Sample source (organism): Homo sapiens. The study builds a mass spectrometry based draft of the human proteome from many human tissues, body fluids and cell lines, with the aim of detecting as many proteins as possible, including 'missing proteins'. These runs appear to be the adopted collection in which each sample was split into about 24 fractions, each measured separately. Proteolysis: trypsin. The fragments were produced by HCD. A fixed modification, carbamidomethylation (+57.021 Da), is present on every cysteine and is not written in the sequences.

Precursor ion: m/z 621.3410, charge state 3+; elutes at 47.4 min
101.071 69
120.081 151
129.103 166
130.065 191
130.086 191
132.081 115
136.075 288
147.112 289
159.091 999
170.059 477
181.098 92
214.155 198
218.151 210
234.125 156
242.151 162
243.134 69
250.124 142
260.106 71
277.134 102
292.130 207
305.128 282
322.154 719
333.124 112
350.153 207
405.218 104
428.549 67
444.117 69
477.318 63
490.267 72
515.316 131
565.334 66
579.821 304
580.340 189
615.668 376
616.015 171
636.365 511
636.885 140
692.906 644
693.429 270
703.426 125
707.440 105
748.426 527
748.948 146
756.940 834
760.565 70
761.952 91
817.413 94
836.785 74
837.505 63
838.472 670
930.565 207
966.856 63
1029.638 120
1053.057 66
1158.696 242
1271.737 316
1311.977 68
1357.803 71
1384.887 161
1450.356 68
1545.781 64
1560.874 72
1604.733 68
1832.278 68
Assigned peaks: 147.112 is y1 | 218.151 is y2 | 515.316 is y9++ | 579.821 is y10++ | 1271.737 is y11 | 636.365 is y11++ | 692.906 is y12++ | 756.940 is y13++ | 838.472 is y14++ | 350.153 is b2 | 129.103 is y1-H2O | 130.086 is y1-NH3 | 748.426 is y13-NH3++ | 322.154 is a2 | 615.668 is precursor-NH3+++ | 214.155 is internal QL-CO | 242.151 is internal QL | 243.134 is internal LE | 292.130 is internal YQ | 101.071 is Imm-Q | 136.075 is Imm-Y | 159.091 is Imm-W
Candidate sequences:
- WYQLLEVQVRESLAK, 99%
Mods: none | Calculated monoisotopic mass: 1861.0098 Da | Matched intensity: 61% | Bonds covered: 8 of 14 | Source protein: Antigen peptide transporter 1 (TAP1, Q03518) | Protein positions: 348-362 | Protein's organism: Homo sapiens | Precursor neutral mass: 1861.001 Da